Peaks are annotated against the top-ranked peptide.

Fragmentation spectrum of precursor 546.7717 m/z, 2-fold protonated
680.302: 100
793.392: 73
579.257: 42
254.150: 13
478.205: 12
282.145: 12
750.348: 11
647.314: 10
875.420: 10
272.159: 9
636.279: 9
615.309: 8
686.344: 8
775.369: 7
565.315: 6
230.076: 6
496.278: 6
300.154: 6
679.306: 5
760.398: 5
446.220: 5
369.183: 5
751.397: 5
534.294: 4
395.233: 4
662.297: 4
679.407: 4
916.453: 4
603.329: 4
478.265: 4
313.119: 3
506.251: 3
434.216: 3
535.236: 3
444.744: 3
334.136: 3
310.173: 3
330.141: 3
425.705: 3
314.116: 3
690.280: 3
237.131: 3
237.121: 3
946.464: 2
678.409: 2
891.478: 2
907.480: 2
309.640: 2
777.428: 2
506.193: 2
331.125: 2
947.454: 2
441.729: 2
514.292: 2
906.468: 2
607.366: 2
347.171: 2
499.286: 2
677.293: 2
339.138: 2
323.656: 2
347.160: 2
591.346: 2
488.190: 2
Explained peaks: 347.171 (y3); 478.205 (y4); 579.257 (y5); 680.302 (y6); 793.392 (y7); 906.468 (y8); 300.154 (b2); 514.292 (b4); 330.141 (y3-NH3); 662.297 (y6-H2O); 775.369 (y7-H2O); 282.145 (b2-H2O); 395.233 (b3-H2O); 496.278 (b4-H2O); 272.159 (a2)
Match: (+57.02)-ELLTTMGDR
Assignment confidence: likely, 65%
Not ruled out: E(+57.02)LLTTMGDR (long shot, 20%); something unlisted (long shot, 15%)

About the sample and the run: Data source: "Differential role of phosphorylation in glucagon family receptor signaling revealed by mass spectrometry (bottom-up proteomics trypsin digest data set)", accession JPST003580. The analysed material came from Homo sapiens. Digest: trypsin.